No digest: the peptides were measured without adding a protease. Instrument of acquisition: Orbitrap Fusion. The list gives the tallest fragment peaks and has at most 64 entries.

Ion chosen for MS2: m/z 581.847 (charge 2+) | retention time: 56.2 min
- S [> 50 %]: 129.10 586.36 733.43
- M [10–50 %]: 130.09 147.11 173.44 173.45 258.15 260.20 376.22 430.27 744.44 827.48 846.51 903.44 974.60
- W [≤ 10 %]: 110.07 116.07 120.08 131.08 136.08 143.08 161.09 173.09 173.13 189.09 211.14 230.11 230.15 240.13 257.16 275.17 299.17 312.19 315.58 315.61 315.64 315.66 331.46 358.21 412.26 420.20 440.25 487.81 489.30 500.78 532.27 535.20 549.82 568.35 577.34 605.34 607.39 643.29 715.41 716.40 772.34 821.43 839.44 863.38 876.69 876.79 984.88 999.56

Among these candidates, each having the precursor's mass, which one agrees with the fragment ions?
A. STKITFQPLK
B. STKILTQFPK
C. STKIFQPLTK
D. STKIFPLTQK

D = STKIFPLTQK. Matches (b and y ions) = 8 for A, 7 for B, 9 for C and 12 for D.

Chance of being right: 99%
Peak identities: y1 = 147.11, y2 = 275.17, y3 = 376.22, y4 = 489.30, y5 = 586.36, y6 = 733.43, y7 = 846.51, y8 = 974.60, y8++ = 487.81, b2 = 189.09, b4 = 430.27, b5 = 577.34, y1-H2O = 129.10, y1-NH3 = 130.09, y2-H2O = 257.16, y2-NH3 = 258.15, y3-H2O = 358.21, y5-H2O = 568.35, y6-H2O = 715.41, y6-NH3 = 716.40, b3-H2O = 299.17, b4-H2O = 412.26, b9-NH3 = 999.56, a2 = 161.09, int PL = 211.14, int TQ = 230.11, int TK = 230.15, int PLT = 312.19, int PLTQ = 440.25, imm F = 120.08